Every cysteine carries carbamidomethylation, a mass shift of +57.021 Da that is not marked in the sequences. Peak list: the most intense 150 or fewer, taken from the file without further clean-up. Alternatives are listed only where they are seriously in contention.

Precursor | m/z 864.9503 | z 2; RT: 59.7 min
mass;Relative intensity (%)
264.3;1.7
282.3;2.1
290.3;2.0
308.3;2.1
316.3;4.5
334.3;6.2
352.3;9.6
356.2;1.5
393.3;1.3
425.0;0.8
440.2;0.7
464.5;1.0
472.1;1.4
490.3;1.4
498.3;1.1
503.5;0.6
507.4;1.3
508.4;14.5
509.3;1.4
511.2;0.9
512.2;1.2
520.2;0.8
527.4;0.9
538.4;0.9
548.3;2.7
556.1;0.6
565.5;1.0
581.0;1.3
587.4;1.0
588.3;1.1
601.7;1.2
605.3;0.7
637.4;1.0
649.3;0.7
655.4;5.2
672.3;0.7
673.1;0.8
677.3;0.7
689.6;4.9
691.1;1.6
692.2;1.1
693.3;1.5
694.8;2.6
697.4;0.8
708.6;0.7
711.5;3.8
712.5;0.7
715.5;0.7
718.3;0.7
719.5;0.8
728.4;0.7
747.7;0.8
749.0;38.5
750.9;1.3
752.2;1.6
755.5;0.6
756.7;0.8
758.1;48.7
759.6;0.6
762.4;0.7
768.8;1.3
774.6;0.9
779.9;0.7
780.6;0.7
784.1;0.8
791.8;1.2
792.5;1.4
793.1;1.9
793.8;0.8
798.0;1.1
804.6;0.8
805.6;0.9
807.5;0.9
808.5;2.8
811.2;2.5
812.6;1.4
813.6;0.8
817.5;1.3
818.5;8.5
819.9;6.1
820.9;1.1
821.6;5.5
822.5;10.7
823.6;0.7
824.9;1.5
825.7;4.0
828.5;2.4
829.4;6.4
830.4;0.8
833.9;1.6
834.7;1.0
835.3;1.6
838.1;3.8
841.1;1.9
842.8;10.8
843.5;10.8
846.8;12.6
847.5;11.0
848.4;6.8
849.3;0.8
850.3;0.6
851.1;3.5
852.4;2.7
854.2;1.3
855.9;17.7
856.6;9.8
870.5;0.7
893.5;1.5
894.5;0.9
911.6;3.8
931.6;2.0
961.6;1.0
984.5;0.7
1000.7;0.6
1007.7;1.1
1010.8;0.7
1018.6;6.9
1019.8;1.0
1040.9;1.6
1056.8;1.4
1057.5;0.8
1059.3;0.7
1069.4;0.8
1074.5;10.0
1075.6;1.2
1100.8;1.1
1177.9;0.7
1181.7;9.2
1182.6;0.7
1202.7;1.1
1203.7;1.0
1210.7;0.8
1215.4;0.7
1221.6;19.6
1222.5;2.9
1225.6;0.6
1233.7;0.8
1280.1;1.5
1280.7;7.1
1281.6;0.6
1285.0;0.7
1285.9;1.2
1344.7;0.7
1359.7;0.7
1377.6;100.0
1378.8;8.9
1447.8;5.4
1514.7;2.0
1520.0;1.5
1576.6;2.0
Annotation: 282.3 -> y2 | 508.4 -> y4 | 655.4 -> y5 | 818.5 -> y6 | 931.6 -> y7 | 1018.6 -> y8 | 1181.7 -> y9 | 1280.7 -> y10 | 1377.6 -> y11 | 689.6 -> y11 2+ | 758.1 -> y12 2+ | 808.5 -> y13 2+ | 352.3 -> b3 | 548.3 -> b5 | 711.5 -> b6 | 911.6 -> b8 | 1074.5 -> b9 | 1221.6 -> b10 | 1447.8 -> b12 | 749.0 -> y12-H2O 2+ | 334.3 -> b3-H2O | 855.9 -> p-H2O 2+ | 509.3 -> y4 13C | 712.5 -> b6 13C | 1019.8 -> y8 13C | 1075.6 -> b9 13C | 1182.6 -> y9 13C | 1222.5 -> b10 13C | 1281.6 -> y10 13C | 1378.8 -> y11 13C
Top candidate: ITHPVYSLYFPEEK[Label:13C(6)], probability 0.99
Modified residues: a heavy SILAC label on K14
Theoretical neutral mass: 1727.8866 Da
Precursor error: -0.3 ppm
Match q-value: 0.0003
Source protein: Translocation protein SEC63 homolog (Sec63, Q8VHE0)
Location: 634-647
Measured neutral mass: 1727.886 Da
Order not fixed by the main ion series: P11-E12, E13-K14

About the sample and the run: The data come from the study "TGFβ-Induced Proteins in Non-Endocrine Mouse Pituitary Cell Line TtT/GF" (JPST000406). Sample origin: Mus musculus. Recorded for this sample: strain: TtT/GF; material: cultured cells; silac mix: vehicle (light) and SB431542 TGFβ receptor I inhibitor (heavy); fraction: fraction 9. The digestion used trypsin. Instrument | LTQ Orbitrap. The fragment scans are low resolution (about ±0.5 m/z).